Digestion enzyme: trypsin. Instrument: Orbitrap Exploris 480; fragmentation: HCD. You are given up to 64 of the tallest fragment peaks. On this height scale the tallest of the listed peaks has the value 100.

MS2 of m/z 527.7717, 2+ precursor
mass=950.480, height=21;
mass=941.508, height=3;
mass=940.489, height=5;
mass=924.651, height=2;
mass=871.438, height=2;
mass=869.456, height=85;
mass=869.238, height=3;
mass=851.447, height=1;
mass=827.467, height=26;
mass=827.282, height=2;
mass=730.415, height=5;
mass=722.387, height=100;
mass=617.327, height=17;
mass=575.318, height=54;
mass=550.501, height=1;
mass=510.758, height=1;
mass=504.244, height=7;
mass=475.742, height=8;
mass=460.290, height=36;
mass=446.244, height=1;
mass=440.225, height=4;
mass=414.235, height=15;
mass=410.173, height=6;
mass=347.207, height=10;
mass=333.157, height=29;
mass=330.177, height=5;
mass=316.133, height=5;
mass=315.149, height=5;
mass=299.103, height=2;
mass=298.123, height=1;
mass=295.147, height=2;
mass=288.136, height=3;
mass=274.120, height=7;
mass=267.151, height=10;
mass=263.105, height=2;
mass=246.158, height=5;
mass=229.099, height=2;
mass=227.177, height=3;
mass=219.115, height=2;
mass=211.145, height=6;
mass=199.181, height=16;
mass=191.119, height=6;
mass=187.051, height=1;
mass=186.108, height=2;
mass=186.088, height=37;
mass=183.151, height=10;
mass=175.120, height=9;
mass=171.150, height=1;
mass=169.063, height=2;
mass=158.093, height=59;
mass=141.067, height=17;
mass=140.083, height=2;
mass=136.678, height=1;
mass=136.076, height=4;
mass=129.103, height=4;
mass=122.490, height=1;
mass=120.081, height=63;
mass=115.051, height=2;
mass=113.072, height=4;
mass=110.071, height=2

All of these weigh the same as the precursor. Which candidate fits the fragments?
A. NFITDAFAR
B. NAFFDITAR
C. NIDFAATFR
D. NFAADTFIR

B, i.e. NAFFDITAR. Matched b and y fragment ions: 3 for A, 10 for B, 2 for C and 4 for D.

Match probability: 0.99
Peak identities: {"y1": 175.120, "y2": 246.158, "y3": 347.207, "y4": 460.290, "y5": 575.318, "y6": 722.387, "y7": 869.456, "y8": 940.489, "b2": 186.088, "b3": 333.157, "y3-NH3": 330.177, "y7-H2O": 851.447, "b2-NH3": 169.063, "b3-H2O": 315.149, "b3-NH3": 316.133, "a2": 158.093, "internal-AF-CO": 191.119, "internal-AF": 219.115, "internal-FD": 263.105, "internal-FF-CO": 267.151, "internal-FF": 295.147, "internal-FFD": 410.173, "imm(F)": 120.081}
Probable co-eluting peptide: IIPLLEEAR/2 at m/z 527.32, with b2 227.177, y4 504.244, y5 617.327, y6 730.415, y7 827.467